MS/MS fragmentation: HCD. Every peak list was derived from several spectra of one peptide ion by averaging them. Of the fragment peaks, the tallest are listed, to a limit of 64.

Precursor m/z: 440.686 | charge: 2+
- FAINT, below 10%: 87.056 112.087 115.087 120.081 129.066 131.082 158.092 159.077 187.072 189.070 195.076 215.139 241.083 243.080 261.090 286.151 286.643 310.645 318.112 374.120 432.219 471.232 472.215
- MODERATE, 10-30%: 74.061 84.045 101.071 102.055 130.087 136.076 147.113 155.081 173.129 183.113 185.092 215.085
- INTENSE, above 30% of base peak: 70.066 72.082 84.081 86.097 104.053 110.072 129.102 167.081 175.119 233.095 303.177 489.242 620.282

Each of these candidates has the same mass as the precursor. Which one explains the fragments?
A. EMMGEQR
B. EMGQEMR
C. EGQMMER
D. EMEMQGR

A, which is EMMGEQR. Matches among the b and y ions: 7 for A, 5 for B, 2 for C and 4 for D.

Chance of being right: 0.99
Ions assigned:
* 175.119 = y1
* 303.177 = y2
* 432.219 = y3
* 489.242 = y4
* 620.282 = y5
* 310.645 = y5^2+
* 261.090 = b2
* 158.092 = y1-NH3
* 286.151 = y2-NH3
* 471.232 = y4-H2O
* 472.215 = y4-NH3
* 243.080 = b2-H2O
* 374.120 = b3-H2O
* 102.055 = a1
* 233.095 = a2
* 159.077 = internal-GE-CO
* 187.072 = internal-GE
* 189.070 = internal-MG
* 318.112 = internal-MGE
* 84.045 = E-H2O immonium
* 101.071 = Q immonium
* 104.053 = M immonium
* 112.087 = R-NH3 immonium